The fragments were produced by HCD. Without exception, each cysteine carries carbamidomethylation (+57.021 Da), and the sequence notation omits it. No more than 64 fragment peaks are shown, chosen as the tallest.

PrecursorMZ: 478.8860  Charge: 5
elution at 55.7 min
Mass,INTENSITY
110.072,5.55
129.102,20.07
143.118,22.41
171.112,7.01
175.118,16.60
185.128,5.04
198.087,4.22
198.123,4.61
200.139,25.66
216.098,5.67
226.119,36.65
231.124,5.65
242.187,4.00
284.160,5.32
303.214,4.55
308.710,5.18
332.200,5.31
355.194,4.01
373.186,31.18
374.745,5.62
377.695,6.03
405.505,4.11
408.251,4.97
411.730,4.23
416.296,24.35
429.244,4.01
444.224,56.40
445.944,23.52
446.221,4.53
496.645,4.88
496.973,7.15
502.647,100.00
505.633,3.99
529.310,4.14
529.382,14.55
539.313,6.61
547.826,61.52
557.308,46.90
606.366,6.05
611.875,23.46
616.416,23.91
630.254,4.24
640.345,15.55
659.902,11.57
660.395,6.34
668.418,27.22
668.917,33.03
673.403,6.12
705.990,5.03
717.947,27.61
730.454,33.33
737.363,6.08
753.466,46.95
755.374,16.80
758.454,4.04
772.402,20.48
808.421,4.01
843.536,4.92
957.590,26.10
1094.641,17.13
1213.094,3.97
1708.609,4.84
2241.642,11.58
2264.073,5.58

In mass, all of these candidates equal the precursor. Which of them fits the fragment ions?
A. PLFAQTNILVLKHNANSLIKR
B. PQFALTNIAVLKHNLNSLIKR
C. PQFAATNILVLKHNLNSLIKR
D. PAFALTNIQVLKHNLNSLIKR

The peptide is PQFALTNIAVLKHNLNSLIKR (B).

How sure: 99%
Fragment assignments: 502.647 y13+++, 547.826 y9++, 444.224 b4, 753.466 y13++, 557.308 b5, 226.119 b2, 730.454 y6, 668.917 y11++ iso1, 373.186 b3, 717.947 y12++, 668.418 y11++, 957.590 y8, 200.139 y3-NH3++, 416.296 y3, 616.416 y5, 445.944 y11+++, 611.875 y10++, 143.118 internal-AV-CO, 772.402 b7, 1094.641 y9, 755.374 b7-NH3, 175.118 y1, 640.345 b6-H2O, 529.382 y4, 659.902 y11-NH3++, 171.112 internal-AV, 539.313 y9-NH3++, 673.403 y18+++, 216.098 internal-TN, 110.072 Imm-H, 308.710 y5++, 185.128 internal-AL, 408.251 y10+++, 843.536 y7, 198.123 a2, 303.214 y2, 198.087 internal-TN-H2O, 529.310 a5, 242.187 internal-LK